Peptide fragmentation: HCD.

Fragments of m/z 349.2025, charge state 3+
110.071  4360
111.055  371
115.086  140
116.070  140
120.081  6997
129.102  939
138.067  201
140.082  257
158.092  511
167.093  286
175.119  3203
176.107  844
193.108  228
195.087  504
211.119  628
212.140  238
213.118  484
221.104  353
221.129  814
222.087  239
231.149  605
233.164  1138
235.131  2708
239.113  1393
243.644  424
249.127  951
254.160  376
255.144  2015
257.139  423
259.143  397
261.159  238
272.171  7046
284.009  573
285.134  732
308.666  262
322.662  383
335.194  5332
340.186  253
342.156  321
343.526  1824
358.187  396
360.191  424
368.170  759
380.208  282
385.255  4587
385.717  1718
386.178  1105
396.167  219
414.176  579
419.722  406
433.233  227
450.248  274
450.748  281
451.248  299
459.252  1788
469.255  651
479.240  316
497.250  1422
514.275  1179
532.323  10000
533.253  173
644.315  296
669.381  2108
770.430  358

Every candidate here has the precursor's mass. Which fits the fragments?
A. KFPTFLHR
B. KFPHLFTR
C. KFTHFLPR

C
b and y ions with a match: 4 for A, 4 for B and 10 for C.

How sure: near certain
Peak annotations:
110.071,immonium H
120.081,immonium F
158.092,y1-NH3
175.119,y1
211.119,TH-CO internal
221.104,TH-H2O internal
233.164,FL-CO internal
239.113,TH internal
249.127,b4-NH3 2+
254.160,y2-H2O
255.144,y2-NH3
257.139,HF-CO internal
259.143,b2-NH3
261.159,FL internal
272.171,y2
285.134,HF internal
322.662,b5-NH3 2+
335.194,y5 2+
343.526,prec-NH3 3+
360.191,b3-NH3
385.255,y3
385.717,y6 2+
450.248,y7-H2O 2+
450.748,y7-H2O 2+ 13C
451.248,y7-H2O 2+ 13C2
459.252,y7 2+
497.250,b4-NH3
514.275,b4
532.323,y4
533.253,FTHF internal
644.315,b5-NH3
669.381,y5
770.430,y6